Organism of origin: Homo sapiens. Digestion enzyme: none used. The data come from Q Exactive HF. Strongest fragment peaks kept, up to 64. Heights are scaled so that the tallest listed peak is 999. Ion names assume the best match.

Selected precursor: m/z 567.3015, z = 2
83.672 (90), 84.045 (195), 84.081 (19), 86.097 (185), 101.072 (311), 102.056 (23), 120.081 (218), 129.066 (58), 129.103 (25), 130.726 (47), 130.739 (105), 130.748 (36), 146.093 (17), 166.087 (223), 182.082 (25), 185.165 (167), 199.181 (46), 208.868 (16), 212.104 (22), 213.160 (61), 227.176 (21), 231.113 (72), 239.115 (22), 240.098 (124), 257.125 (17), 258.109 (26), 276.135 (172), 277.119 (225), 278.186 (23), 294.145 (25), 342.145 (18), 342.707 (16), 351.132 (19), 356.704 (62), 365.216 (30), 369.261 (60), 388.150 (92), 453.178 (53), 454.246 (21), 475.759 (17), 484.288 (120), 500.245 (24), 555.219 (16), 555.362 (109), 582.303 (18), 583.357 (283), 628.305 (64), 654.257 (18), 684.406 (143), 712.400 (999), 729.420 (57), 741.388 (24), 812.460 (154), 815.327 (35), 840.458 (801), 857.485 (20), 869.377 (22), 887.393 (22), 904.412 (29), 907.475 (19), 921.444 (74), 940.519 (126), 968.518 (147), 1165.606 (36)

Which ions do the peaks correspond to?
166.087 y1 +F, 294.145 y2 +Q, 921.444 y7, 213.160 b2 +VI, 369.261 b3 +R, 484.288 b4 +D, 583.357 b5 +V, 712.400 b6 +E, 356.704 b6(2+), 840.458 b7 +Q, 968.518 b8 +Q, 276.135 y2-H2O, 277.119 y2-NH3, 904.412 y7-NH3, 475.759 b8-H2O(2+), 185.165 a2, 555.362 a5, 684.406 a6, 812.460 a7, 940.519 a8, 240.098 internal EQ-H2O, 257.125 internal QQ, 258.109 internal EQ, 500.245 internal RDVE, 84.045 immonium E-H2O, 86.097 immonium L/I, 101.072 immonium Q, 102.056 immonium E, 120.081 immonium F

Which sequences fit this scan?
#1 VIRDVEQQF (0.99)

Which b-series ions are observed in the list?
b2, b3, b4, b5, b6, b7 and b8.

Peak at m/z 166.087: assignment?
The signal at m/z 166.087 corresponds to y1, namely the last residue (F), charge 1+.

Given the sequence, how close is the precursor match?
The mass error is +0.7 ppm, as the calculated m/z is 567.3011.

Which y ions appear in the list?
y1, y2 and y7.